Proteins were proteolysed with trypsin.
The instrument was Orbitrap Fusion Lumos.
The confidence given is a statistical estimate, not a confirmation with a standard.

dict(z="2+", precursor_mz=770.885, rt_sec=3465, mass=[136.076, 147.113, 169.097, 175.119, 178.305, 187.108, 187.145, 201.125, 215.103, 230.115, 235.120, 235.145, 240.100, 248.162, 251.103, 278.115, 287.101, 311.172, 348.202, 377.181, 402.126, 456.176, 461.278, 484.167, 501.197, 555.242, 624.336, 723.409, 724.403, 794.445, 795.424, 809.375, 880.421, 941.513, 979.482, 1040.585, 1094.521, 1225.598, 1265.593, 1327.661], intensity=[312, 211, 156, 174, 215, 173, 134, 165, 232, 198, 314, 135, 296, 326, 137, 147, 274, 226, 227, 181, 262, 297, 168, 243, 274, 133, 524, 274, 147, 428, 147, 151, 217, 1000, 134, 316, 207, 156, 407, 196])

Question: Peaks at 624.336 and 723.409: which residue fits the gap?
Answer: Gap: 99.073 | Match: valine (V) | Residue mass: 99.068

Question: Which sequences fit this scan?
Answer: VDGNDVFAVYNVTK - probable, 90%

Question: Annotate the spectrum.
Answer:
imm Y	136.076
y1	147.113
a2	187.108
internal-VT	201.125
b2	215.103
y2	248.162
internal-YN	278.115
internal-DGN	287.101
internal-VYN	377.181
internal-DGND	402.126
y4	461.278
b5-NH3	484.167
b5	501.197
y5	624.336
y6	723.409
y7	794.445
y8	941.513
y9	1040.585

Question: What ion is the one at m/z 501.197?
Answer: Identity of m/z 501.197: b5 - the first 5 residues (VDGND), charge 1+.